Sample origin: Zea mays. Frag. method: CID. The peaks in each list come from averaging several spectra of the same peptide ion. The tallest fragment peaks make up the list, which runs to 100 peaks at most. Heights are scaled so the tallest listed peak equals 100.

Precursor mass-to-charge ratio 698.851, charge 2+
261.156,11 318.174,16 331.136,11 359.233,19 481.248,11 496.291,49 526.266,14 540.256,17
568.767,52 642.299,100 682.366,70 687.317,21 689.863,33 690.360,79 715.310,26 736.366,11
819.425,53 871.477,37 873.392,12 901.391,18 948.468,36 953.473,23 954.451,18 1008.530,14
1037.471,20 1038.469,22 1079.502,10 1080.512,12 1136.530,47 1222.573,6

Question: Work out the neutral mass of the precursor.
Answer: 1395.687 Da, the result of (m/z minus 1.00728) times 2.

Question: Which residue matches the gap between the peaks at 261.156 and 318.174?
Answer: The spacing of 57.018 matches glycine (G), whose residue mass is 57.021.

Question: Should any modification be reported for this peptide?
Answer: No, there is none to report.

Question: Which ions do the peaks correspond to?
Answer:
y3 359.233
y4 496.291
y5 682.366
y6 819.425
y7 948.468
y8 1079.502
y8^2+ 540.256
y9 1136.530
y9^2+ 568.767
y10^2+ 642.299
b2 261.156
b3 318.174
b6 715.310
b7 901.391
b10 1222.573
a6 687.317
a7 873.392
y8 M+1 1080.512

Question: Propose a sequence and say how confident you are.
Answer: IFGMEHWHALR 99%

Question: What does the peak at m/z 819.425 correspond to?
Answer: You are looking at y6 at m/z 819.425, which corresponds to the last 6 residues (HWHALR), charge 1+.

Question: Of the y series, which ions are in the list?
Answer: y3, y4, y5, y6, y7, y8, y9 and y10.